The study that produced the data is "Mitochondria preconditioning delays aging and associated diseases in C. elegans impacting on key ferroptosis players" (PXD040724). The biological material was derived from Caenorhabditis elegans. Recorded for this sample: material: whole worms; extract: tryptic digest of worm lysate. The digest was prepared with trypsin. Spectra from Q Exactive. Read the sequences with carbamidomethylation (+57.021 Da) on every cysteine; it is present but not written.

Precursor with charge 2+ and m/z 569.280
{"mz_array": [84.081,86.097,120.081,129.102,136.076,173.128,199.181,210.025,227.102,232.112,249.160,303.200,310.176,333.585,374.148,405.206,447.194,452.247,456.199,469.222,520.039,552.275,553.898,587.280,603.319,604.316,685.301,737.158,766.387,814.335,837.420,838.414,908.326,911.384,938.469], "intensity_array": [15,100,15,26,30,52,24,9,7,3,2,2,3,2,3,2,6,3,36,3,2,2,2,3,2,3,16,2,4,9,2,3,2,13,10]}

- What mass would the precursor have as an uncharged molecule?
  Neutral mass: 1136.545 Da; formula: (m/z − 1.00728) × 2.

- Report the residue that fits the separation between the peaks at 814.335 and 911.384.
  A residue mass of 97.053, that of proline (P), matches the observed gap of 97.049.

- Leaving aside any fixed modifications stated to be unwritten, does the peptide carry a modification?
  No modifications to list.

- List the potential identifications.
  LLPESEYMR 0.90

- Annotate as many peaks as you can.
  86.097 is L/I immonium, 136.076 is Y immonium, 199.181 is a2, 227.102 is int(PE), 447.194 is y7-H2O 2+, 456.199 is y7 2+, 469.222 is y3, 685.301 is y5, 814.335 is y6, 911.384 is y7

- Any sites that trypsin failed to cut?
  No missed cleavages.

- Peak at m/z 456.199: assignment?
  Ion: y7 2+. m/z: 456.199. Corresponds to the last 7 residues (PESEYMR), charge 2+.

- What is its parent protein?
  Acyl-CoA dehydrogenase family member 11 (acdh-11, Q9XWZ2), residues 59 to 67.

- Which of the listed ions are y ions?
  y3, y5, y6 and y7.